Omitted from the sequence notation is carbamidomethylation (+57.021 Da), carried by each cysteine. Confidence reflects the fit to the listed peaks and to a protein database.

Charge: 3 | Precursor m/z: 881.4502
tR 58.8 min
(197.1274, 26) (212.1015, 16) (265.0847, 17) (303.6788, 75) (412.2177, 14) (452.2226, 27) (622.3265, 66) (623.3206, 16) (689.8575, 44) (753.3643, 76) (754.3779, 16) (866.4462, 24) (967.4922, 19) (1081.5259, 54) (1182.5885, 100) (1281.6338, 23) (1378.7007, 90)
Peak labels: 452.2226 = y4, 622.3265 = y6, 753.3643 = y7, 866.4462 = y8, 967.4922 = y9, 1081.5259 = y10, 1182.5885 = y11, 1281.6338 = y12, 1378.7007 = y13, 689.8575 = y13^2, 197.1274 = internal PV, 412.2177 = internal PVTN
Putative peptide: ELNQFADLLGYPVTNTLMGLGGYR
Estimated probability: 0.90
Modified residues: none
Chemical formula: C119H184N30O36S
Precursor error: +2.9 ppm
Matched intensity: 80%
Cleavages seen: 9 of 23
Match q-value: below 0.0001
Precursor neutral mass: 2641.329 Da
Order not fixed by the main ion series: E1-Y11, G19-L20, G21-R24

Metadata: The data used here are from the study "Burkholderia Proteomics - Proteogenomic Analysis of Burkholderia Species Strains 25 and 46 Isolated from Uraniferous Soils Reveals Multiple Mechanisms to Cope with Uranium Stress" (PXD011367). Sample source (organism): Burkholderia sp. H5.7(2011). Cell pellets lysed in SDS buffer with freeze-thaw and bead beating; SDS-PAGE lanes cut into four sections, in-gel trypsin digestion; nanoLC C18 60 min gradient, Q Exactive HF data-dependent MS/MS; three technical replicates. The sample: strain: SRS-46; genome: SAMN08567954; material: cells; treatment: uranyl nitrate; dose: 1000 µM uranium; time: 1 day; medium: 4 M medium with 0.04% yeast extract. The digest was prepared with trypsin.